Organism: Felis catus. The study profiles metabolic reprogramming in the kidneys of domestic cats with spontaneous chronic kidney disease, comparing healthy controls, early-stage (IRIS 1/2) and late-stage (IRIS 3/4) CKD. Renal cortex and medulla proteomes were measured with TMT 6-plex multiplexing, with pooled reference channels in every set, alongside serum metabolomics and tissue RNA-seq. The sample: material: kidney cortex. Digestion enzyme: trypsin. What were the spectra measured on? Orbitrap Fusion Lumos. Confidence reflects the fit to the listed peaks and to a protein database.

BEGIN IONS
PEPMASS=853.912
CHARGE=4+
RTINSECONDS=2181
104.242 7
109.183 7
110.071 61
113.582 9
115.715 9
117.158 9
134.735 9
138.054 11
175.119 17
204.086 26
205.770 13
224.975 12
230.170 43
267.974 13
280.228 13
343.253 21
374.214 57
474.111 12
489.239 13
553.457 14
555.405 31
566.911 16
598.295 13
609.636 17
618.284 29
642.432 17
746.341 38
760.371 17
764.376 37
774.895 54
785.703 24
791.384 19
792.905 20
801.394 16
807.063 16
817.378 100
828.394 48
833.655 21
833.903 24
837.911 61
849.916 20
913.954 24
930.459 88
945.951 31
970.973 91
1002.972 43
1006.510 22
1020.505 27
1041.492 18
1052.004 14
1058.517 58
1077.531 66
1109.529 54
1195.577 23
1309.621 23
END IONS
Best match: [TMT6plex]-LLVSM[Oxidation]C[Carbamidomethyl]QGNRDENQNVNHQLAQEDAQR
Estimated probability: 99%
Not ruled out: nothing close
PTMs: a TMT 6/10/11-plex tag on the N-terminus, oxidation on M5 and carbamidomethylation on C6 | Chemical formula: C134[13C]4H227N46[15N]O50S2 | Calculated monoisotopic mass: 3411.6211 Da | Intensity explained: 58% | Bonds covered: 16 of 26 | Source protein: Annexin (PPP3CB, A0ABI7ZKJ9) | Organism: Felis catus | Order not shown by the fragments: L2-V3, M5-D11, E12-Q14, A25-Q26
Labelled peaks: 175.12 y1 | 374.21 y3 | 489.24 y4 | 618.28 y5 | 746.34 y6 | 817.38 y7 | 930.46 y8 | 1058.52 y9 | 1195.58 y10 | 598.30 y10 2+ | 1309.62 y11 | 343.25 b1 | 555.41 b3 | 642.43 b4 | 760.37 b11 2+ | 945.95 b14 2+ | 1002.97 b15 2+ | 1109.53 b17 2+ | 785.70 b18 3+ | 828.39 b19 3+ | 1041.49 y9-NH3 | 837.91 precursor-CH4SO 4+ | 110.07 immonium H | 230.17 cleaved tag